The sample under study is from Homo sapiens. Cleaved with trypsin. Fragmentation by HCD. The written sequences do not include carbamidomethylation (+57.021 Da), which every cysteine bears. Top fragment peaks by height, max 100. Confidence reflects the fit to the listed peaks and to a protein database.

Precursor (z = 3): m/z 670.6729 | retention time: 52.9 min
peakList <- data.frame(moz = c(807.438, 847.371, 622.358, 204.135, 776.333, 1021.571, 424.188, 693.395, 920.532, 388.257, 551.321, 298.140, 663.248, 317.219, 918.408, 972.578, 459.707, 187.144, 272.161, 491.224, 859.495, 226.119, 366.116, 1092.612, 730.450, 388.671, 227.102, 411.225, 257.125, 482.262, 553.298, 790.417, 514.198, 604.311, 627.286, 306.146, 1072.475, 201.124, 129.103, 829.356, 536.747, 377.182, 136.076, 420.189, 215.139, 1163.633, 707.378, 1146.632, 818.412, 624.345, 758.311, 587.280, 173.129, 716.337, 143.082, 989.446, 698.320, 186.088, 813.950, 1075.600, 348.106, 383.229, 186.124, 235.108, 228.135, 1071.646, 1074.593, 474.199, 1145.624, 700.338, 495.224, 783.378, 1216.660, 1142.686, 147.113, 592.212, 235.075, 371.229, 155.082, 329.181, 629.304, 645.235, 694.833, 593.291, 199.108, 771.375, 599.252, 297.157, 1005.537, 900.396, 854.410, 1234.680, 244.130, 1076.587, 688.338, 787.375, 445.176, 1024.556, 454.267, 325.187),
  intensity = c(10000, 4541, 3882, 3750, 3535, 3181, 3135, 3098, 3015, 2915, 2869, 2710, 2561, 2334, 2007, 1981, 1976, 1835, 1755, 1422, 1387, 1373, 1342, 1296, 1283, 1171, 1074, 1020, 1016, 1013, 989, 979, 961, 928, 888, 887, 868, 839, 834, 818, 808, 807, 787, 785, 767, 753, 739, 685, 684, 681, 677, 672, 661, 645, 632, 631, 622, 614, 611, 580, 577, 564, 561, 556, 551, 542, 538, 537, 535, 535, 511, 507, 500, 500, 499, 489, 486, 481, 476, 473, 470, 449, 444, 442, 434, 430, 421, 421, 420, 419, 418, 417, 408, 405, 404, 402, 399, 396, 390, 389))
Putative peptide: M(+15.99)SMPEALAAATINAAYALGK
Confidence in the match: 0.95
Runners-up: none close
Modifications: oxidation on M1
Precursor error: +0.3 ppm
Protein match: Probable imidazolonepropionase (AMDHD1, Q96NU7)
Protein positions: 357-376
Protein's organism: Homo sapiens
Precursor neutral mass: 2008.997 Da
Order not fixed by the main ion series: M1-S2, P4-E5, T11-I12
Assignments: y8 = 807.438, b8 = 847.371, y6 = 622.358, y2 = 204.135, b7 = 776.333, y10 = 1021.571, y7 = 693.395, y4 = 388.257, y5 = 551.321, int PEA = 298.140, b6 = 663.248, y3 = 317.219, b9 = 918.408, int TI-CO = 187.144, int AAT-H2O = 226.119, b3 = 366.116, y11 = 1092.612, int PE = 227.102, int PEAL = 411.225, int NAA = 257.125, int PEALA = 482.262, int PEALAA = 553.298, y8-NH3 = 790.417, int AAY = 306.146, b11-H2O = 1072.475, y1-H2O = 129.103, b8-H2O = 829.356, int AAYA = 377.182, Imm-Y = 136.076, int NAAY = 420.189, int TI = 215.139, y12-H2O 13C = 1146.632, int AA = 143.082, b10 = 989.446, int NA = 186.088, y17-H2O++ = 813.950, y11-H2O 13C = 1075.600, b3-H2O = 348.106, y2-H2O = 186.124, int AY = 235.108, int IN = 228.135, y11-H2O = 1074.593, y12-H2O = 1145.624, b8-CH4SO = 783.378, y1 = 147.113, b5 = 592.212, b2 = 235.075, y4-NH3 = 371.229, int TIN = 329.181, b6-H2O = 645.235, int PE-CO = 199.108, b6-CH4SO = 599.252, b9-H2O = 900.396, b9-CH4SO = 854.410, y13 = 1234.680, int AAT = 244.130, int SMPE = 445.176